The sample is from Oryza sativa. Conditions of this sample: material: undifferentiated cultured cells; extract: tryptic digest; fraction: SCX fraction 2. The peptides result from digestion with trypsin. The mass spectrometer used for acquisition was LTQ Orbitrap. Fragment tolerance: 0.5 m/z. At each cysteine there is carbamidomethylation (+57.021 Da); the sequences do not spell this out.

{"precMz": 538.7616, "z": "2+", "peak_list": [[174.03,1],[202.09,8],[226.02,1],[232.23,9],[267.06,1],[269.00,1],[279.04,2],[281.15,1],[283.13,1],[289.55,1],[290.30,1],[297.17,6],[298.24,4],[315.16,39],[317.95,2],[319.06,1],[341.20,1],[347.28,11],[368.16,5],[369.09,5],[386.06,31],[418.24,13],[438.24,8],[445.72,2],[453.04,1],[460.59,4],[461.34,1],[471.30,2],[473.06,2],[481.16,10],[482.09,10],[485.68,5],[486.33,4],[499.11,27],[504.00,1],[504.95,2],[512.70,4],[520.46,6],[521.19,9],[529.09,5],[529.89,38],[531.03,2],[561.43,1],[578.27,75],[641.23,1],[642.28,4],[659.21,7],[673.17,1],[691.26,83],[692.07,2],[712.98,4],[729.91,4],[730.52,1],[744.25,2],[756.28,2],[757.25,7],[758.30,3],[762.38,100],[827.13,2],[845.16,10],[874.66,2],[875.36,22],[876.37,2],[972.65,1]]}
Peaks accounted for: 232.23 = y2 +GR, 347.28 = y3 +D, 418.24 = y4 +A, 578.27 = y5 +C, 691.26 = y6 +I, 762.38 = y7 +A, 875.36 = y8 +L, 438.24 = y8^2, 202.09 = b2 +NS, 315.16 = b3 +L, 386.06 = b4 +A, 499.11 = b5 +I, 659.21 = b6 +C, 845.16 = b8 +AD, 297.17 = b3-18, 368.16 = b4-18, 369.09 = b4-17, 481.16 = b5-18, 642.28 = b6-17, 471.30 = a5, 529.89 = p-18^2, 692.07 = y6 iso1, 876.37 = y8 iso1
Rank 1: NSLAICADGR (high, 99%)
Modified residues: only the fixed ones
Elemental formula: C42H73N15O16S
Calculated monoisotopic mass: 1075.5080 Da
Matched intensity: 82%
Order taken from the database: N1-S2, G9-R10